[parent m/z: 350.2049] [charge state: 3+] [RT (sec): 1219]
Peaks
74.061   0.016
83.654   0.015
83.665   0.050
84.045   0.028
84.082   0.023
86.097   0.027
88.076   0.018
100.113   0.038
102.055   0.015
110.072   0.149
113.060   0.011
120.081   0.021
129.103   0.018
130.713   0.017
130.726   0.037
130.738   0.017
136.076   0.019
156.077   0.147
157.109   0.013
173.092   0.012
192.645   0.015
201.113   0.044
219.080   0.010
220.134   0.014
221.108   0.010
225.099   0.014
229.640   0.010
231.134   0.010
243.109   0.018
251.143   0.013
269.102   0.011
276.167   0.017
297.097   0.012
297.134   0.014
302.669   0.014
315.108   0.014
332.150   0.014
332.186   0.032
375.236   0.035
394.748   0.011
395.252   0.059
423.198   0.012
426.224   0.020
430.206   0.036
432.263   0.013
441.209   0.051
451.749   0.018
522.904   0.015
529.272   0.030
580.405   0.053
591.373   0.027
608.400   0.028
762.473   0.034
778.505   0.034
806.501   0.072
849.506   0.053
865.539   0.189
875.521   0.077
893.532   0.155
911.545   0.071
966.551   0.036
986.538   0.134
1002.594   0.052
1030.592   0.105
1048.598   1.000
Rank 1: RRVPVPTSH
Conf.: confident
Formula: C45H77N17O12; Error: -0.8 ppm; Intensity explained: 63%; Bond coverage: 4 of 8; From protein: Coiled-coil domain-containing protein 28B (CCDC28B, Q9BUN5); Species: Homo sapiens; Residues whose order the peaks leave open: V3-V5, P6-T7
Marked peaks:
T immonium: 74.061
H immonium: 110.072
y(1): 156.077
b(2)++: 157.109
y(4)++: 221.108
y(2)-H2O: 225.099
y(2): 243.109
b(7)-H2O++: 394.748
b(3)-NH3: 395.252
y(4)-H2O: 423.198
y(4): 441.209
a(5): 580.405
b(5)-NH3: 591.373
b(5): 608.400
a(7): 778.505
b(7): 806.501
a(8): 865.539
b(8)-H2O: 875.521
b(8): 893.532
p: 1048.598

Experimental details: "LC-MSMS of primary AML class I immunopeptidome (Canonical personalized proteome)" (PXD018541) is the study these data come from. The biological material was derived from Homo sapiens. Sample conditions: material: xenograft tumor from NSG mouse; clinical group: acute myeloid leukemia; extract: MHC class I peptides. The peptides were measured without protease digestion. Instrument: Q Exactive HF.